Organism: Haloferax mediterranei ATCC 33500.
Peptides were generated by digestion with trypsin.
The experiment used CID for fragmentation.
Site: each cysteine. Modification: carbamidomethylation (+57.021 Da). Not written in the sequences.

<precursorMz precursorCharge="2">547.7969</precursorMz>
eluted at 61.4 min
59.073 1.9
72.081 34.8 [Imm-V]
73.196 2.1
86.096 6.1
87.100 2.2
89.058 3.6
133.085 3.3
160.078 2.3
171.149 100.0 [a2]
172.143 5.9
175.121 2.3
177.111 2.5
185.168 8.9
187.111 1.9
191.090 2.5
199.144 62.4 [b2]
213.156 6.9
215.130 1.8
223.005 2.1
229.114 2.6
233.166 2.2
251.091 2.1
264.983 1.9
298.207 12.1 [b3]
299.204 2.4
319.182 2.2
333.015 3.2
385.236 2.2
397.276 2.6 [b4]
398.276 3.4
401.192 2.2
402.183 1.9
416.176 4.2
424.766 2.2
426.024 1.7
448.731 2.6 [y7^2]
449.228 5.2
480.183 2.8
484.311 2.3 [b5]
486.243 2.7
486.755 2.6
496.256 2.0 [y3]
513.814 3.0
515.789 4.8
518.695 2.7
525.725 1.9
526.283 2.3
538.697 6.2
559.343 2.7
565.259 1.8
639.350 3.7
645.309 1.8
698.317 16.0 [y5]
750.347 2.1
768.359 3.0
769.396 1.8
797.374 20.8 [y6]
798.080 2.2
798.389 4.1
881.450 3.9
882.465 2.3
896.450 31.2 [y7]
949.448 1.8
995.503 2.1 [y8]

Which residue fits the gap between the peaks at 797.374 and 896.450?
The spacing comes out at 99.076. That corresponds to valine (V), residue mass 99.068.

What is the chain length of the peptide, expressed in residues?
Length: 9 residues.

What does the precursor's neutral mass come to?
Neutral mass = 2 × (m/z − 1.00728) = 1093.579 Da.

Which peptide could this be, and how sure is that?
VVVVSDYWK 0.99

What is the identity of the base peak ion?
mz=171.149; ion=a2; description=the first 2 residues (VV), charge 1+, minus CO